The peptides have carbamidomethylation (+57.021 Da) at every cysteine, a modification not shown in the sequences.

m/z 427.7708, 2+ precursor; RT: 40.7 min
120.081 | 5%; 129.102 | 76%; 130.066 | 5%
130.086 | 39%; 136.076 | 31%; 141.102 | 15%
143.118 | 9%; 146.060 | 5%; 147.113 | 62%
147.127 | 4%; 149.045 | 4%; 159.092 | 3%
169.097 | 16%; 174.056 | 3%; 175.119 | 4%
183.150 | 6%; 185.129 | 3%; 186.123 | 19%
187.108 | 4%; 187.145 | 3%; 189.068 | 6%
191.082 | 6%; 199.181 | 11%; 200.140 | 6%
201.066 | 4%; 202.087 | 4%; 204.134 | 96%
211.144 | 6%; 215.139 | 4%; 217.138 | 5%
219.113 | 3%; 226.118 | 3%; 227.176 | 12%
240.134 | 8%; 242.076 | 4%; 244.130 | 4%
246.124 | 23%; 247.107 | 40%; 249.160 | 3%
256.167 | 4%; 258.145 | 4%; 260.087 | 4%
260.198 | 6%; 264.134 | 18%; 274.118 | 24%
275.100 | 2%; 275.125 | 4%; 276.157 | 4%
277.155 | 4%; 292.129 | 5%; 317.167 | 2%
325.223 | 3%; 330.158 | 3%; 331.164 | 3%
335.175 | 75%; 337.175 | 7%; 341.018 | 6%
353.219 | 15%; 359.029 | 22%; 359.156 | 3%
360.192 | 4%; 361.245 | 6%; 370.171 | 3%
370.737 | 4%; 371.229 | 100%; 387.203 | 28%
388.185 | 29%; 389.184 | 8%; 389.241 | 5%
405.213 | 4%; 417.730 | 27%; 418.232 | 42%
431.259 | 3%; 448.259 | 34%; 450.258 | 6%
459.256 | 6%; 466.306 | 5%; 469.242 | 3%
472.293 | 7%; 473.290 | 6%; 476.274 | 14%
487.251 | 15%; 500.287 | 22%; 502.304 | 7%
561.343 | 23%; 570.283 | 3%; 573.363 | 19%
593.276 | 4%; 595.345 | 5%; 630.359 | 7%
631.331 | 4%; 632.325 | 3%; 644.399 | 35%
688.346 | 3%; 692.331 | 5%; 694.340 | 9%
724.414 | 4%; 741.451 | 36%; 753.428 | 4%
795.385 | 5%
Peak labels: y(1) +K = 147.113; y(2) +Q[Deamidated] = 276.157; y(3) +L = 389.241; y(5) +AL = 573.363; y(6) +A = 644.399; y(7) +P = 741.451; y(7)++ = 371.229; b(2) +IP = 211.144; b(4) +AA = 353.219; b(5) +L = 466.306; y(1)-H2O = 129.102; y(1)-NH3 = 130.086; y(2)-H2O = 258.145; a(2) = 183.150; a(4) = 325.223; int. PAA = 240.134; int. AAL = 256.167; int. PAALLQ[Deamidated] = 595.345
Proposed sequence: IPAALLQ[Deamidated]K
Posterior probability: 98%
Modified residues: deamidation on Q7 | Monoisotopic mass: 853.5273 Da | Mass error: -0.3 ppm | Bond coverage: 7 of 7 | Neutral mass: 853.527 Da | Order not fixed by the main ion series: none

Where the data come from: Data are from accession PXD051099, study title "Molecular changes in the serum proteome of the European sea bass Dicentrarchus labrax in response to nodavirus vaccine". Organism(s): Dicentrarchus labrax. The study characterises the serum proteome of European sea bass by shotgun proteomics and compares serum from fish vaccinated against red-spotted grouper nervous necrosis nodavirus (RGNNV) with serum from unvaccinated fish. Recorded for this sample: material: blood serum. Proteins were cut into peptides with trypsin. Analysis was carried out on Orbitrap Exploris 480.